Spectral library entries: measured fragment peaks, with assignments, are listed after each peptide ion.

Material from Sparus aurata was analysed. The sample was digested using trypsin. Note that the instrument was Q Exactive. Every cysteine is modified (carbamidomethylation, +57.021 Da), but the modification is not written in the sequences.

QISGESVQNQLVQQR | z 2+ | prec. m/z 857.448
129.065; 23 / 129.102; 36 /
136.075; 13 / 147.112; 13 /
169.133; 11 / 175.118; 48 y(1)+ /
187.071; 13 int. GE / 196.144; 23 /
196.448; 10 / 197.128; 40 /
214.154; 94 a(2)+ / 224.138; 11 b(2)-H2O+ /
225.122; 15 b(2)-NH3+ / 226.154; 18 /
242.149; 29 b(2)+ / 256.092; 11 int. SGE-H2O /
274.102; 35 int. SGE / 282.887; 11 /
303.176; 27 y(2)+ / 311.170; 12 b(3)-H2O+ /
312.154; 11 b(3)-NH3+ / 329.181; 14 b(3)+ /
332.228; 14 / 342.176; 11 int. VQN /
343.124; 12 / 351.164; 12 /
361.134; 10 int. SGES / 369.176; 20 b(4)-NH3+ /
402.125; 9 / 410.239; 9 /
431.234; 85 y(3)+ / 442.015; 10 /
447.255; 11 / 455.260; 10 int. NQLV /
497.234; 11 b(5)-H2O+ / 498.218; 10 b(5)-NH3+ /
506.233; 10 / 530.301; 46 y(4)+ /
570.246; 10 / 603.286; 31 /
643.385; 35 y(5)+ / 763.318; 16 /
771.442; 23 y(6)+ / 785.808; 13 /
839.934; 16 / 848.437; 72 precursor-H2O++ /
885.484; 54 y(7)+ / 949.465; 11 /
958.457; 10 / 996.520; 15 y(8)-NH3+ /
1013.544; 100 y(8)+ / 1018.549; 19 /
1051.395; 13 / 1112.609; 32 y(9)+ /
1129.586; 11 / 1146.607; 11 /
1166.433; 16 / 1199.644; 68 y(10)+ /
1206.550; 9 / 1259.691; 11 /
1385.711; 33 y(12)+ / 1455.722; 14 y(13)-NH3+ /
1472.737; 95 y(13)+ / 1768.089; 10
Posterior probability: 99%